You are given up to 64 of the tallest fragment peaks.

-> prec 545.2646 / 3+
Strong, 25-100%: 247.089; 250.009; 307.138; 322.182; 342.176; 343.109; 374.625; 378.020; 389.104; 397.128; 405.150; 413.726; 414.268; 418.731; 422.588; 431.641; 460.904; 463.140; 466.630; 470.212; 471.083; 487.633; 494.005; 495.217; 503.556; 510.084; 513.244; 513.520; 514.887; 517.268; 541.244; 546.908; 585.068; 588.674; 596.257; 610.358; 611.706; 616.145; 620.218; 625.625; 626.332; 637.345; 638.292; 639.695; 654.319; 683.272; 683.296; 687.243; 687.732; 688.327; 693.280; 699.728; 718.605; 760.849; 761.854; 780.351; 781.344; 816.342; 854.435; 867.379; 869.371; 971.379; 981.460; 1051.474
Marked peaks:
307.138  y2
495.217  y4
596.257  y5
683.296  y6
780.351  y7
867.379  y8
760.849  y14^2+
654.319  b6
854.435  b8
626.332  a6
Potential peptides:
1. LGFQHALSPSTSTC(+57.02)K (good, 90%)
PTMs: carbamidomethylation on C14 | Formula: C70H112N20O23S | Calculated monoisotopic mass: 1632.7930 Da | Mass error: -12.9 ppm | Explained intensity: 23% | Cleavages seen: 8 of 14 | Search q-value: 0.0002 | Precursor neutral mass: 1632.772 Da | Order taken from the database: G2-A6, S12-T13, C14-K15

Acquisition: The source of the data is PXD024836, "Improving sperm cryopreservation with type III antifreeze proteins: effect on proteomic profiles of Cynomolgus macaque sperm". The sample: organism: Macaca fascicularis; material: sperm. The digestion used trypsin. Acquired on timsTOF Pro.